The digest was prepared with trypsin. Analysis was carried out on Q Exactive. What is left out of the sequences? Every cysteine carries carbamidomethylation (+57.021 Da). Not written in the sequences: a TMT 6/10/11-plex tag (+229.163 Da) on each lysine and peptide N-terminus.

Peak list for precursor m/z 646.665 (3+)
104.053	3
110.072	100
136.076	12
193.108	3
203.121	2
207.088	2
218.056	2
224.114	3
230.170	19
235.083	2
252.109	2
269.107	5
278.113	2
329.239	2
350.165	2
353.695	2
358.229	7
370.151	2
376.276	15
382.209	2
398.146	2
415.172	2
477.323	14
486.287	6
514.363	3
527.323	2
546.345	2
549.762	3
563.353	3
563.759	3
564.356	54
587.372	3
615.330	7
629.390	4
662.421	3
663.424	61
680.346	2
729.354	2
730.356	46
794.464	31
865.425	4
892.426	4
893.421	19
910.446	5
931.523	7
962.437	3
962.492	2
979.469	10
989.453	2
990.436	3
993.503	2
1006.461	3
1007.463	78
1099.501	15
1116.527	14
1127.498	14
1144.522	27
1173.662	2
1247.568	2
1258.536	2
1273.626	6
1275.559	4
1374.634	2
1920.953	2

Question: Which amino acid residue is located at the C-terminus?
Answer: Lysine (K)

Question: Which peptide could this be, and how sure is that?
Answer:
  QQEDYNHMVSTK (99%)

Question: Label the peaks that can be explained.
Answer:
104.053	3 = Imm-M
110.072	100 = Imm-H
136.076	12 = Imm-Y
193.108	3 = ?
203.121	2 = ?
207.088	2 = ?
218.056	2 = ?
224.114	3 = int(NH-CO)
230.170	19 = tag ion
235.083	2 = ?
252.109	2 = int(NH)
269.107	5 = int(HM)
278.113	2 = int(YN)
329.239	2 = ?
350.165	2 = ?
353.695	2 = ?
358.229	7 = b1
370.151	2 = ?
376.276	15 = y1
382.209	2 = ?
398.146	2 = ?
415.172	2 = int(YNH)
477.323	14 = y2
486.287	6 = b2
514.363	3 = ?
527.323	2 = ?
546.345	2 = y3-H2O
549.762	3 = ?
563.353	3 = ?
563.759	3 = b7-H2O++
564.356	54 = y3
587.372	3 = ?
615.330	7 = b3
629.390	4 = ?
662.421	3 = ?
663.424	61 = y4
680.346	2 = ?
729.354	2 = ?
730.356	46 = b4
794.464	31 = y5
865.425	4 = a5
892.426	4 = ?
893.421	19 = b5
910.446	5 = ?
931.523	7 = y6
962.437	3 = ?
962.492	2 = ?
979.469	10 = a6
989.453	2 = b6-H2O
990.436	3 = b6-NH3
993.503	2 = ?
1006.461	3 = ?
1007.463	78 = b6
1099.501	15 = ?
1116.527	14 = a7
1127.498	14 = b7-NH3
1144.522	27 = b7
1173.662	2 = ?
1247.568	2 = a8
1258.536	2 = b8-NH3
1273.626	6 = ?
1275.559	4 = b8
1374.634	2 = b9
1920.953	2 = ?